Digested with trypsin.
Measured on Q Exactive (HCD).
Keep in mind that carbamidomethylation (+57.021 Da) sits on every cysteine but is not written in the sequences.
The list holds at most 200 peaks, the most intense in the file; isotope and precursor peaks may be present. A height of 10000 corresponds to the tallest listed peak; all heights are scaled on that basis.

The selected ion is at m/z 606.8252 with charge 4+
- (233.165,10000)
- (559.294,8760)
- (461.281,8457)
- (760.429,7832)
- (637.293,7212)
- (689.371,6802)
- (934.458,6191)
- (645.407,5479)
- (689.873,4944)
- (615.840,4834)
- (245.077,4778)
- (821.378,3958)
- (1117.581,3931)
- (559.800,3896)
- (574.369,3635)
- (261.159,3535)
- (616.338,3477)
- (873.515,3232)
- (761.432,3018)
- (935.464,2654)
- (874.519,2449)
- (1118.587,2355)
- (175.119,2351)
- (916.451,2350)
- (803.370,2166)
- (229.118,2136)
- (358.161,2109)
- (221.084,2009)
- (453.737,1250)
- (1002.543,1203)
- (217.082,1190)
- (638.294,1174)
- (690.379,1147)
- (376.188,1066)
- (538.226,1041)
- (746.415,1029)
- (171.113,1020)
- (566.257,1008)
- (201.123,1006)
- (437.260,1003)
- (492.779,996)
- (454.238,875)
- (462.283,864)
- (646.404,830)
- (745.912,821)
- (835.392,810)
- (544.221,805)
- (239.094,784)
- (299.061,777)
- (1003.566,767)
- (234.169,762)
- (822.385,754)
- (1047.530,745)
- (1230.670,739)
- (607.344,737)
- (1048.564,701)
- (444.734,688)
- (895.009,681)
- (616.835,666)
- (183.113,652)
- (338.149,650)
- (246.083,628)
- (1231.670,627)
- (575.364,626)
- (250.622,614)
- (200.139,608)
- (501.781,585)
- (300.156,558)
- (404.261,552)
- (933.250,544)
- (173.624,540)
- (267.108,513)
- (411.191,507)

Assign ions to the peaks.
b2 171.113 | y1 175.119 | internal SI-H2O 183.113 | internal SI 201.123 | internal DE-CO 217.082 | internal ID 229.118 | internal IF-CO 233.165 | internal IF-CO iso1 234.169 | internal DE 245.077 | internal DE iso1 246.083 | internal IF 261.159 | internal EH 267.108 | b3 300.156 | internal IDE 358.161 | internal FID 376.188 | y3 404.261 | b8^2 411.191 | y8^2 437.260 | y4 461.281 | y4 iso1 462.283 | y9-H2O^2 492.779 | y9^2 501.781 | y10^2 559.294 | y10^2 iso1 559.800 | b5 566.257 | y5 574.369 | y11^2 615.840 | y11^2 iso1 616.338 | y11^2 iso2 616.835 | b6 637.293 | b6 iso1 638.294 | y6 645.407 | y6 iso1 646.404 | y12^2 689.371 | y12^2 iso1 689.873 | y12^2 iso2 690.379 | y13^2 745.912 | y13^2 iso1 746.415 | y7 760.429 | y7 iso1 761.432 | b8-H2O 803.370 | b8 821.378 | b8 iso1 822.385 | y8 873.515 | y8 iso1 874.519 | b9-H2O 916.451 | b9 934.458 | b9 iso1 935.464 | y10 1117.581 | y10 iso1 1118.587 | y11 1230.670 | y11 iso1 1231.670

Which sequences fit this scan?
1) VAEEHAPSIIFIDEIDAIGTKR | secure

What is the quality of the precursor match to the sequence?
The expected m/z is 606.8247, making the error +0.8 ppm.